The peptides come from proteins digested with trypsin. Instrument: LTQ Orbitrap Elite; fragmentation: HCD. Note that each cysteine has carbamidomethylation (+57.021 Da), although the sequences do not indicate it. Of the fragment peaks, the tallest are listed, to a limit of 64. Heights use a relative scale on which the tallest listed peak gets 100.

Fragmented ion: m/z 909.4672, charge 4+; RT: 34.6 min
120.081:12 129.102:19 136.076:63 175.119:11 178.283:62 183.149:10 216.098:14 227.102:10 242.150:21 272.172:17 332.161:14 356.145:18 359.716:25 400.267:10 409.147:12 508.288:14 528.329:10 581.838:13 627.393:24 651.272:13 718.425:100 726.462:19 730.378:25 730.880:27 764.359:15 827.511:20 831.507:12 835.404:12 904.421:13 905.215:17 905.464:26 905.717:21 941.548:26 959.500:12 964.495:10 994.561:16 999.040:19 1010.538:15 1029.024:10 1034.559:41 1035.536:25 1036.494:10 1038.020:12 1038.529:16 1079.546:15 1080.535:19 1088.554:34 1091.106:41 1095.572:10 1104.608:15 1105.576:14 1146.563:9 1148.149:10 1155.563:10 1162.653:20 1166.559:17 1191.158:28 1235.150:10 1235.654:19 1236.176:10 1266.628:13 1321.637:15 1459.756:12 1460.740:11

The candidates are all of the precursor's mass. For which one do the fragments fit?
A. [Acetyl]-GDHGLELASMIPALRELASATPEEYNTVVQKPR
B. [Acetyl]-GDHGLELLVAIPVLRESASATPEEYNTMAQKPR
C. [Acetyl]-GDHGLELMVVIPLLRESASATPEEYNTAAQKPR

A. Matched b and y ions by option: 20 for A, 8 for B and 8 for C.

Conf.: 99%
Peak identities: {"136.076": "Y immonium", "175.119": "y1", "272.172": "y2", "332.161": "internal-SMI", "356.145": "internal-PEE", "400.267": "y3", "409.147": "b4", "528.329": "y4", "627.393": "y5", "651.272": "b6", "726.462": "y6", "730.378": "y12++", "730.880": "y12++ isotope", "764.359": "b7", "827.511": "y7", "835.404": "b8", "904.421": "b9-H2O", "905.215": "p-NH3++++", "905.464": "p-NH3++++ isotope", "905.717": "p-NH3++++ 2nd isotope", "941.548": "y8", "1029.024": "b20-H2O++", "1038.020": "b20++", "1038.529": "y28+++", "1079.546": "b21-H2O++", "1088.554": "b21++", "1104.608": "y9", "1166.559": "b11", "1235.150": "y22++", "1235.654": "y22++ isotope", "1459.756": "y12"}